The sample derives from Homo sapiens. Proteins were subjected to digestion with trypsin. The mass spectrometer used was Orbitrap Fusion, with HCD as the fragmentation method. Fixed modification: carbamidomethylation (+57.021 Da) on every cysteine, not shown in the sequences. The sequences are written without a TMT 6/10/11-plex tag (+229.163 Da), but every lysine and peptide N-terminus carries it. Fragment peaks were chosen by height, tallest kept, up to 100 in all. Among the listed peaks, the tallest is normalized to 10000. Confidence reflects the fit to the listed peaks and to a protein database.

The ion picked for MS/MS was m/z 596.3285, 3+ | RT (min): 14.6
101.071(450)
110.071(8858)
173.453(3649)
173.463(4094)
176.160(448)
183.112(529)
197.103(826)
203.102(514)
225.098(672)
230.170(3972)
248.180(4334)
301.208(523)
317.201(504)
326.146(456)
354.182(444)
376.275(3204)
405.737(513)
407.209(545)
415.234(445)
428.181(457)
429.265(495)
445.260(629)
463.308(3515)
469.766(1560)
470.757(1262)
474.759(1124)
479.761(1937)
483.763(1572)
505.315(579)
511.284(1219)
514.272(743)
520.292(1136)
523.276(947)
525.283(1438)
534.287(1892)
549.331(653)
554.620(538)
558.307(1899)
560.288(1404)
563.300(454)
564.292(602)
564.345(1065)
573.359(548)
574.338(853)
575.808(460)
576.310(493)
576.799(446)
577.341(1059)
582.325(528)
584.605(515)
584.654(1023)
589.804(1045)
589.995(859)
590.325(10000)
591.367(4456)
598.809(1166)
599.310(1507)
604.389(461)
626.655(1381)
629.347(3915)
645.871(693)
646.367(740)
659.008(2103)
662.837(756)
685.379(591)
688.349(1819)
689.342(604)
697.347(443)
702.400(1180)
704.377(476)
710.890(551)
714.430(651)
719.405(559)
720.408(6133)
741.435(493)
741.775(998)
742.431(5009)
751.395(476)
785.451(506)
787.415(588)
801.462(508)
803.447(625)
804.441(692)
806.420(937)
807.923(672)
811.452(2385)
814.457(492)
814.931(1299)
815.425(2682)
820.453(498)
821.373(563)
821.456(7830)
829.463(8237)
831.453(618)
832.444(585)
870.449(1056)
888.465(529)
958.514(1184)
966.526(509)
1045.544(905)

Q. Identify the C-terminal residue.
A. Lysine, symbol K.

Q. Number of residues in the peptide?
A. 12 residues long.

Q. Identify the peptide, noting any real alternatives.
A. AQEALSHTEQSK - 0.99

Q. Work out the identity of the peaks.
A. 101.071 is Q immonium; 110.071 is H immonium; 197.103 is int SH-CO; 225.098 is int SH; 230.170 is cleaved tag; 301.208 is b1+; 326.146 is int SHT; 376.275 is y1+; 429.265 is b2+; 463.308 is y2+; 470.757 is y6-H2O++; 474.759 is b7-H2O++; 479.761 is y6++; 483.763 is b7++; 514.272 is y7-H2O++; 523.276 is y7++; 525.283 is b8-H2O++; 534.287 is b8++; 558.307 is b3+; 573.359 is y3-H2O+; 574.338 is y3-NH3+; 589.804 is b9-H2O++; 590.325 is p-H2O+++; 591.367 is y3+; 598.809 is b9++; 599.310 is b9++ 13C; 629.347 is b4+; 662.837 is b10++; 697.347 is b11-H2O++; 702.400 is y4-H2O+; 714.430 is a5+; 720.408 is y4+; 742.431 is b5+; 801.462 is a6+; 803.447 is y5-H2O+; 811.452 is b6-H2O+; 821.456 is y5+; 829.463 is b6+; 958.514 is y6+; 966.526 is b7+; 1045.544 is y7+

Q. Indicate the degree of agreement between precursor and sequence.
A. The m/z calculates to 596.3282, so the error is +0.6 ppm.

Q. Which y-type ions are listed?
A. y1, y2, y3, y4, y5, y6 and y7.

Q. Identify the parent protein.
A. Huntingtin-interacting protein 1-related protein (HIP1R, O75146), residues 531 to 542.